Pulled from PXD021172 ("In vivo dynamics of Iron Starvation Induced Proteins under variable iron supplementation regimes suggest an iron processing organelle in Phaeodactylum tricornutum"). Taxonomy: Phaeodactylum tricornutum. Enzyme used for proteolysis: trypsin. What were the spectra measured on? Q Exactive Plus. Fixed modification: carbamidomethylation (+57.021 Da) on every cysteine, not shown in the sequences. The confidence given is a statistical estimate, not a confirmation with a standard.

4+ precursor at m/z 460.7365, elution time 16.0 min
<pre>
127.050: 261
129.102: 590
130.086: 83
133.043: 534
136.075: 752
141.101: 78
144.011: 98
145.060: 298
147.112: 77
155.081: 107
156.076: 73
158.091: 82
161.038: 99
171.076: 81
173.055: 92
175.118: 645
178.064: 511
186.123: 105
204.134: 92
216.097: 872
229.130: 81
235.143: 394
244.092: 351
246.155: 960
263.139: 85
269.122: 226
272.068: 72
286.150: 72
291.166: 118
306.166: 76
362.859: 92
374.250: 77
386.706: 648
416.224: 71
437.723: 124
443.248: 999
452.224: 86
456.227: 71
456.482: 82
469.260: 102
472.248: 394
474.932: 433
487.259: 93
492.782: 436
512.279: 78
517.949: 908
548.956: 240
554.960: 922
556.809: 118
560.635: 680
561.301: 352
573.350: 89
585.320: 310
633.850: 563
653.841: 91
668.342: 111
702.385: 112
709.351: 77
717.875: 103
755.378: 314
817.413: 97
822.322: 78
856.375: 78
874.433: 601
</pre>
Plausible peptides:
1. CQERPGGAVLSGRPEAR (99%)
Modifications: only the fixed ones
Error: -0.0 ppm
Matched intensity: 53%
Cleavages seen: 13 of 16
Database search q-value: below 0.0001
Source protein: N-acetyltransferase domain-containing protein (PHATRDRAFT_44829, B7FVS8)
Organism: Phaeodactylum tricornutum
Measured neutral mass: 1838.917 Da
Marked peaks:
443.248 y8++
246.155 y2+
517.949 y15+++
560.635 y16+++
386.706 y7++
175.118 y1+
633.850 y13++
133.043 a1+
492.782 y9++
474.932 y14+++
472.248 y4+
755.378 y7-NH3+
585.320 y12++
145.060 SG internal
127.050 SG-H2O internal
556.809 y11++
668.342 y6-NH3+
155.081 PG internal
456.482 p-NH3++++
158.091 y1-NH3+
229.130 y6+++
856.375 b8+
306.166 y5-NH3++
286.150 ER internal
272.068 b2-NH3+
456.227 p-H2O++++